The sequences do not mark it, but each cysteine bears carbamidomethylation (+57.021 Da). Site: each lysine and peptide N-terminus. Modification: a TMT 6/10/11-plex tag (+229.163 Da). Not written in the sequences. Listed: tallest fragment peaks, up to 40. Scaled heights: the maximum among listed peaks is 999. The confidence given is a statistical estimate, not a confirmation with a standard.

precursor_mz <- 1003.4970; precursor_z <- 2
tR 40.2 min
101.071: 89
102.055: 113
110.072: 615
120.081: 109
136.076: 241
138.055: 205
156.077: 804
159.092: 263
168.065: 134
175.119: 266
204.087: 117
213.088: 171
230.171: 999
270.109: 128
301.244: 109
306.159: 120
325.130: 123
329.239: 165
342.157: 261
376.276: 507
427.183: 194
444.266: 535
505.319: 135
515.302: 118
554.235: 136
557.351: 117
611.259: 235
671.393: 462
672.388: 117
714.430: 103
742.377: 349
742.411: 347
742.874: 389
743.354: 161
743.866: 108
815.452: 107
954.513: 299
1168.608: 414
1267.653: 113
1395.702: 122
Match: VDINAPDVDVQGPDWH - 99%
Formula: C86[13C]4H133N22[15N]O29; Mass error: +2.5 ppm; Matched intensity: 59%; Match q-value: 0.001; Organism: Homo sapiens; Neutral mass: 2004.979 Da; Termini: one end was not made by the enzyme; Order taken from the database: A5-D7, V8-D9, V10-Q11, P13-D14
Marked peaks:
| m/z | ion |
|---|---|
| 230.171 | whole tag |
| 156.077 | y1 |
| 110.072 | imm. H |
| 444.266 | b2 |
| 671.393 | b4 |
| 1168.608 | b9 |
| 954.513 | b7 |
| 159.092 | imm. W |
| 342.157 | y2 |
| 611.259 | y5 |
| 427.183 | int(PDVD) |
| 213.088 | int(PD) |
| 329.239 | b1 |
| 554.235 | y4 |
| 270.109 | int(GPD) |
| 557.351 | b3 |
| 301.244 | a1 |
| 101.071 | imm. Q |

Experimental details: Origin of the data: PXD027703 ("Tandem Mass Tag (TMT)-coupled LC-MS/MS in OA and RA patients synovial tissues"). This one is from Homo sapiens. Sample details: run type: fraction series; material: synovial tissue; mixed groups: rheumatoid arthritis pools and osteoarthritis pools; extract: high pH reversed-phase peptide fraction. Proteolysis: trypsin. Spectra were acquired by HCD fragmentation; the instrument was Q Exactive.